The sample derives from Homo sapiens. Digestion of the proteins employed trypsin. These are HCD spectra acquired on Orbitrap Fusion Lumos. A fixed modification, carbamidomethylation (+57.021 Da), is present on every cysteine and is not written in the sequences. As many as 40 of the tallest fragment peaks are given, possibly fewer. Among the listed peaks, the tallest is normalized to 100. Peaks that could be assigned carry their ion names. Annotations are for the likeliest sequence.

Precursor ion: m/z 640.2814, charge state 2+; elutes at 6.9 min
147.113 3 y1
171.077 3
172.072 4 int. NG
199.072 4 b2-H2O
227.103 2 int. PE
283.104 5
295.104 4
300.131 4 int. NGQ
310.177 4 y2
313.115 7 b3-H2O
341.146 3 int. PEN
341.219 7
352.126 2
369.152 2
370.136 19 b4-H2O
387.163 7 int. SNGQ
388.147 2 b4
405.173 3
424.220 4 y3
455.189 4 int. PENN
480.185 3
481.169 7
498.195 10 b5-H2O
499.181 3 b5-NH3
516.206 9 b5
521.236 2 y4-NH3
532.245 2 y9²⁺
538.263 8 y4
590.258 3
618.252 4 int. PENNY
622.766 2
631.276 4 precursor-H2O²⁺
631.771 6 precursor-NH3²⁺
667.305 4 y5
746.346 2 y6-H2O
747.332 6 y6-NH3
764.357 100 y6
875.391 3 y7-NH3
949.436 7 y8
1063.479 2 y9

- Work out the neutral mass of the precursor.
  Using (m/z − 1.00728) × 2, the mass is 1278.548 Da.

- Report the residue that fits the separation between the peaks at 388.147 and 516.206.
  The step is 128.059; glutamine (Q) has residue mass 128.059 and matches it.

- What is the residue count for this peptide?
  Length: 11 residues.

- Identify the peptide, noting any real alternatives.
  ESNGQPENNYK
How sure: very high
Also possible: nothing close

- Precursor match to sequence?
  Theoretical m/z = 640.2811, thus error = +0.5 ppm.